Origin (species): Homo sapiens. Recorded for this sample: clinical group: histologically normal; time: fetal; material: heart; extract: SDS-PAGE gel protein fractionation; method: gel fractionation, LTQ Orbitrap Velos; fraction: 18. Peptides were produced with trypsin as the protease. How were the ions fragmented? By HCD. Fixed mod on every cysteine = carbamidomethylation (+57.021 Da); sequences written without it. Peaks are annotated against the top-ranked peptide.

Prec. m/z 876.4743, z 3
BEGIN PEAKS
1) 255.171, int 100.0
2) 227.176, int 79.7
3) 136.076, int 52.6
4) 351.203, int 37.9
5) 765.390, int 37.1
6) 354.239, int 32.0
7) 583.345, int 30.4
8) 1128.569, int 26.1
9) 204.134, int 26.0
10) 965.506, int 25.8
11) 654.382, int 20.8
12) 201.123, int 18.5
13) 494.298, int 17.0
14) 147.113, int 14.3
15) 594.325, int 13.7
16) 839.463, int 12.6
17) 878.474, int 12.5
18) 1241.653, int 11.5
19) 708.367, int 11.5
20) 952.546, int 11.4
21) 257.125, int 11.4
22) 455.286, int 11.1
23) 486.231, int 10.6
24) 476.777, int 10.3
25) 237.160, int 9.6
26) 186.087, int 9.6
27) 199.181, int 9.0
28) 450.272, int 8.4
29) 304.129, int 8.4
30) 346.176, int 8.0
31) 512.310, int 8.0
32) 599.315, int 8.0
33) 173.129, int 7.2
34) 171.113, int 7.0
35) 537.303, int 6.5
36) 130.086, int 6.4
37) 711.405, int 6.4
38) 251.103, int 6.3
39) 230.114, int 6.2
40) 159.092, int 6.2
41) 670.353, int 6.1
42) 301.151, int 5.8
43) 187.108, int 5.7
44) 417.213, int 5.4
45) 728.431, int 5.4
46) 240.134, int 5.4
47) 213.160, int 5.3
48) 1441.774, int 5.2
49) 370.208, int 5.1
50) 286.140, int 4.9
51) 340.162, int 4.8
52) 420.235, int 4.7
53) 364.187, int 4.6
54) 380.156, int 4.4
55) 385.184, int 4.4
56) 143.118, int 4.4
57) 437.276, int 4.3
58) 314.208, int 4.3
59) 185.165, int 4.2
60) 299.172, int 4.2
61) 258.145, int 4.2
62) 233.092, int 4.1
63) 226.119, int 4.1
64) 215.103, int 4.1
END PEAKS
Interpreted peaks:
| m/z | ion |
|---|---|
| 147.11 | y1 |
| 204.13 | y2 |
| 351.20 | y3 |
| 450.27 | y4 |
| 537.30 | y5 |
| 594.33 | y6 |
| 708.37 | y7 |
| 765.39 | y8 |
| 878.47 | y9 |
| 965.51 | y10 |
| 1128.57 | y11 |
| 1241.65 | y12 |
| 1441.77 | y14 |
| 255.17 | b2 |
| 354.24 | b3 |
| 455.29 | b4 |
| 512.31 | b5 |
| 583.35 | b6 |
| 654.38 | b7 |
| 711.41 | b8 |
| 839.46 | b9 |
| 952.55 | b10 |
| 130.09 | y1-17 |
| 187.11 | y2-17 |
| 346.18 | y7-17^2 |
| 237.16 | b2-18 |
| 437.28 | b4-18 |
| 494.30 | b5-18 |
| 227.18 | a2 |
| 143.12 | int(IG-28) |
| 171.11 | int(IG) |
| 173.13 | int(VT-28) |
| 185.17 | int(LV-28) |
| 186.09 | int(GQ) |
| 201.12 | int(VT) |
| 213.16 | int(LV) |
| 230.11 | int(TGA) |
| 233.09 | int(YS-18) |
| 240.13 | int(VTG-18) |
| 251.10 | int(YS) |
| 257.13 | int(AGQ) |
| 258.15 | int(VTG) |
| 299.17 | int(GQI) |
| 301.15 | int(TGAA) |
| 314.21 | int(LVT) |
| 364.19 | int(YSL) |
| 370.21 | int(AGQI) |
| 136.08 | immonium Y |
Hits:
1. [Acetyl]-VLVTGAAGQIAYSLLYSIGNGSVFGK	confident
Chemical formula: C121H191N29O36; Backbone bonds with an ion: 22 of 25; Protein's organism: Homo sapiens; Measured neutral mass: 2626.401 Da; Order not shown by the fragments: V1-L2, A11-Y12, S13-L14